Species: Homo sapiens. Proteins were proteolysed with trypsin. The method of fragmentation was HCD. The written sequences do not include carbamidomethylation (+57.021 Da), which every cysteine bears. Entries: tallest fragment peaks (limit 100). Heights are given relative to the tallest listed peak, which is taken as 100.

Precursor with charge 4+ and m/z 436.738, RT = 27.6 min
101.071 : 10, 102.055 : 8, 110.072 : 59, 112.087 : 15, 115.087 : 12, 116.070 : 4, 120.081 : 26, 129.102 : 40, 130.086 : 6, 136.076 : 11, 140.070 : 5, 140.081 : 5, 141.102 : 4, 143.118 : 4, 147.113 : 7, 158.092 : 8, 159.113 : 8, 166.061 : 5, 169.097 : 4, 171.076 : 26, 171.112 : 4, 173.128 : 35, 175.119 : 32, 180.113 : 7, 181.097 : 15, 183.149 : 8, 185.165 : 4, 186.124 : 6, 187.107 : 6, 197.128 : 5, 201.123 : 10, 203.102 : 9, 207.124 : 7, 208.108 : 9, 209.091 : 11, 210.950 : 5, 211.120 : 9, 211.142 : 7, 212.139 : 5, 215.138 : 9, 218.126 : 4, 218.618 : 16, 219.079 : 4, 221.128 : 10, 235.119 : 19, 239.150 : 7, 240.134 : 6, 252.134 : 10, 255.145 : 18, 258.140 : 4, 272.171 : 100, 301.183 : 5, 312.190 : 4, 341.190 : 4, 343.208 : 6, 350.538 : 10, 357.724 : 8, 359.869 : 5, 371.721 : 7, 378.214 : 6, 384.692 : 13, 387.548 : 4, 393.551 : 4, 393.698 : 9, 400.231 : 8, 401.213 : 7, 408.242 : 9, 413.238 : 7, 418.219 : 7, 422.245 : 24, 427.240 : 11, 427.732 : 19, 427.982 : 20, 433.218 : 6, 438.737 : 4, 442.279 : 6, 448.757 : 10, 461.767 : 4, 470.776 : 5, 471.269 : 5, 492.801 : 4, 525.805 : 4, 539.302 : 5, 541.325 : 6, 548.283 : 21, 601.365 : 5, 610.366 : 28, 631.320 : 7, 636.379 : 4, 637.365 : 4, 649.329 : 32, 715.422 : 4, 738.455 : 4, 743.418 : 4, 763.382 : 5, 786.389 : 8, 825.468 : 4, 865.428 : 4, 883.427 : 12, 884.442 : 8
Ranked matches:
* QPARPPLTPHTFEPR 99%
Molecular formula: C79H122N24O21; Theoretical neutral mass: 1742.9216 Da; Explained intensity: 49%; Neutral mass: 1742.923 Da; Order taken from the database: Q1-P9
Marked peaks: 101.071 (a1) | 102.055 (imm E) | 110.072 (imm H) | 112.087 (imm R-NH3) | 120.081 (imm F) | 141.102 (int PA-CO) | 158.092 (y1-NH3) | 169.097 (int PA) | 175.119 (y1) | 183.149 (int PL-CO) | 197.128 (int LT-H2O) | 207.124 (int PH-CO) | 208.108 (b2-H2O) | 209.091 (b2-NH3) | 211.142 (int PL) | 215.138 (int LT) | 218.126 (b4-H2O^2+) | 218.618 (b4-NH3^2+) | 235.119 (int PH) | 255.145 (y2-NH3) | 272.171 (y2) | 312.190 (int PLT) | 371.721 (b7-H2O^2+) | 384.692 (y6-H2O^2+) | 393.698 (y6^2+) | 401.213 (y3) | 422.245 (b8-H2O^2+) | 433.218 (y7-H2O^2+) | 470.776 (b9-H2O^2+) | 471.269 (b9-NH3^2+) | 548.283 (y4) | 631.320 (y5-H2O) | 649.329 (y5) | 743.418 (b7-NH3) | 786.389 (y6) | 865.428 (y7-H2O)